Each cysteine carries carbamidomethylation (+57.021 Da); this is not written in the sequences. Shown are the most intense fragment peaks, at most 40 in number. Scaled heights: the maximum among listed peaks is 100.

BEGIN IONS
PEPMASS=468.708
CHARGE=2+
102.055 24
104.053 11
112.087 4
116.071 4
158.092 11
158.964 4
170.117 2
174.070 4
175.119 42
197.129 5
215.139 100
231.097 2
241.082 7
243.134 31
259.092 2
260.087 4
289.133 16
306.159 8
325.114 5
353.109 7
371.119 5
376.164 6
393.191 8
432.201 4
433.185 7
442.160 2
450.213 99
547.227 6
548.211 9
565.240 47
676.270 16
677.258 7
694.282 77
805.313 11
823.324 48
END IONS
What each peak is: a2 215.14, y4 450.21, y6 694.28, y7 823.32, y5 565.24, y1 175.12, b2 243.13, Imm-E 102.06, y2-NH3 289.13, y6-H2O 676.27, y7-H2O 805.31, Imm-M 104.05, y1-NH3 158.09, y5-NH3 548.21, y3 393.19, y2 306.16, internal EE-H2O 241.08, y4-NH3 433.19, y6-NH3 677.26, y5-H2O 547.23, y3-NH3 376.16, Imm-R-NH3 112.09, y4-H2O 432.20, internal N[Deamidated]GS 260.09, internal EE-CO 231.10, internal EE 259.09
Sequence: IEEN[Deamidated]GSMR
Reliability: 0.99
Calculated mass: 935.4018 Da
Neutral mass: 935.401 Da
Order taken from the database: none

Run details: Organism of origin: Rattus norvegicus. Experimental condition: method: nanoLC-MS/MS, data-dependent acquisition, label-free. Digest: trypsin.